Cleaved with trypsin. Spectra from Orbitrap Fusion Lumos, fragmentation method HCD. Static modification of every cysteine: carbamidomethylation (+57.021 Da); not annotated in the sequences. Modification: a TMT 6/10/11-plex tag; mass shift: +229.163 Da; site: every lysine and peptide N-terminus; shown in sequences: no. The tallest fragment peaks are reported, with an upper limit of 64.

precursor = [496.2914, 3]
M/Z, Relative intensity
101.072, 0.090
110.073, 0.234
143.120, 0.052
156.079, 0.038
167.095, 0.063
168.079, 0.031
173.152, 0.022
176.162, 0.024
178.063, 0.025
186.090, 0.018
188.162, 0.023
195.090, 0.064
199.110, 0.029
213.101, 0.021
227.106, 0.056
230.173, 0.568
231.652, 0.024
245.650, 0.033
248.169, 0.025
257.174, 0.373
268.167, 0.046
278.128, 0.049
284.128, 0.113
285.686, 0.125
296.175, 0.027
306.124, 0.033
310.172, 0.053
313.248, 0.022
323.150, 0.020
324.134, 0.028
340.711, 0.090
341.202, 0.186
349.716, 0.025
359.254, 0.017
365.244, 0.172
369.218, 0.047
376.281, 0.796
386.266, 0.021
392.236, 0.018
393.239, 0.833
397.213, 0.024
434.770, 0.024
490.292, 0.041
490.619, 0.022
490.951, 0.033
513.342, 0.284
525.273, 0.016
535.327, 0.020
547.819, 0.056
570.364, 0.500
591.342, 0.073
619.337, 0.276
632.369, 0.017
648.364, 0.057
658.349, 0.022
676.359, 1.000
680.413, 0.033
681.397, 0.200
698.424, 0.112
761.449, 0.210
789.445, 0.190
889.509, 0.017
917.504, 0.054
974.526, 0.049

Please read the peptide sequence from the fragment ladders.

The precursor sits at m/z 496.2914 with charge 3+, so the neutral mass is 1485.852 Da.

With water plus a proton (19.018) as the starting point, the y ladder from the C-terminus reads:
y1 376.281: +357.263 = K(+229.16)
y2 513.342: +137.061 = H
y3 570.364: +57.022 = G
y4 698.424: +128.060 = Q
From the final y ion to the whole peptide (MH+): 788.44 = an unassigned stretch

The b ions, taken from the N-terminus, build up from a proton (1.007):
b1 393.239: +392.232 = Y with the terminal +229.16
b2 490.292: +97.053 = P
b3 619.337: +129.045 = E
b4 676.359: +57.022 = G
b5 789.445: +113.086 = L/I
b6 917.504: +128.059 = Q
b7 974.526: +57.022 = G
Step from the final b ion to the whole peptide (MH+ - H2O): 494.32 = a gap that fits H + K(+229.16) (order open)

The assignment is YPEGIQGHK, and calculation gives its mass as 1485.835 Da. Caveat: nothing in these steps tells L from I.

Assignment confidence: 0.99
Identified fragments:
* 101.072 = imm. Q
* 110.073 = imm. H
* 167.095 = int. GH-CO
* 186.090 = int. QG
* 195.090 = int. GH
* 199.110 = int. PE-CO
* 227.106 = int. PE
* 230.173 = tag ion
* 257.174 = y2 2+
* 284.128 = int. PEG
* 285.686 = y3 2+
* 323.150 = int. QGH
* 341.202 = y4-NH3 2+
* 349.716 = y4 2+
* 359.254 = y1-NH3
* 365.244 = a1
* 376.281 = y1
* 393.239 = b1
* 397.213 = int. PEGI
* 434.770 = y6 2+
* 490.292 = b2
* 490.619 = prec-NH3 3+
* 490.951 = prec-NH3 3+ isotope
* 513.342 = y2
* 525.273 = int. PEGIQ
* 547.819 = y8 2+
* 570.364 = y3
* 591.342 = a3
* 619.337 = b3
* 648.364 = a4
* 658.349 = b4-H2O
* 676.359 = b4
* 680.413 = y4-H2O
* 681.397 = y4-NH3
* 698.424 = y4
* 761.449 = a5
* 789.445 = b5
* 889.509 = a6
* 917.504 = b6
* 974.526 = b7